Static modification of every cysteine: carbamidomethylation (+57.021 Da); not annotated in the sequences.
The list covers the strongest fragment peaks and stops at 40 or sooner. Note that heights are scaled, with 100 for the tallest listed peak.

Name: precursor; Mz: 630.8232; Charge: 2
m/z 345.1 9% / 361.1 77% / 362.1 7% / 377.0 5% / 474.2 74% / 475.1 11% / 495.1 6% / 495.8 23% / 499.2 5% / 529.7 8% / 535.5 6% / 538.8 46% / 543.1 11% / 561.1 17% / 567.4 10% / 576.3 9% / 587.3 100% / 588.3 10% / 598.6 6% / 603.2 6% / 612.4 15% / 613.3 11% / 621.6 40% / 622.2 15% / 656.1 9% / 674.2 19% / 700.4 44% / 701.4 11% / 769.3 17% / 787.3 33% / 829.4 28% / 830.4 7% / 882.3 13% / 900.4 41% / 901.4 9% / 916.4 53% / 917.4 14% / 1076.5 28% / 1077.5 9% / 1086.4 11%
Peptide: SPCSELLLWR
P(correct): 99%
PTMs: only the fixed ones
Formula: C56H89N15O16S
Calculated monoisotopic mass: 1259.6332 Da
Precursor mass error: -1.1 ppm
Intensity explained: 87%
Measured neutral mass: 1259.632 Da
Annotation:
m/z 345.1 9% [b3] / 361.1 77% [y2] / 362.1 7% [y2 M+1] / 377.0 5% [?] / 474.2 74% [y3] / 475.1 11% [y3 M+1] / 495.1 6% [?] / 495.8 23% [?] / 499.2 5% [?] / 529.7 8% [y8-H2O 2+] / 535.5 6% [?] / 538.8 46% [y8 2+] / 543.1 11% [b5-H2O] / 561.1 17% [b5] / 567.4 10% [?] / 576.3 9% [?] / 587.3 100% [y4] / 588.3 10% [y4 M+1] / 598.6 6% [?] / 603.2 6% [?] / 612.4 15% [?] / 613.3 11% [?] / 621.6 40% [p-H2O 2+] / 622.2 15% [?] / 656.1 9% [b6-H2O] / 674.2 19% [b6] / 700.4 44% [y5] / 701.4 11% [y5 M+1] / 769.3 17% [b7-H2O] / 787.3 33% [b7] / 829.4 28% [y6] / 830.4 7% [y6 M+1] / 882.3 13% [b8-H2O] / 900.4 41% [b8] / 901.4 9% [b8 M+1] / 916.4 53% [y7] / 917.4 14% [y7 M+1] / 1076.5 28% [y8] / 1077.5 9% [y8 M+1] / 1086.4 11% [b9]

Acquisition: Sample conditions: run type: standard; material: synthetic tryptic peptide pool. Run on Orbitrap Fusion ETD, fragmented with CID. The fragment scans are low resolution (about ±0.5 m/z). The sample consists of synthetic peptides.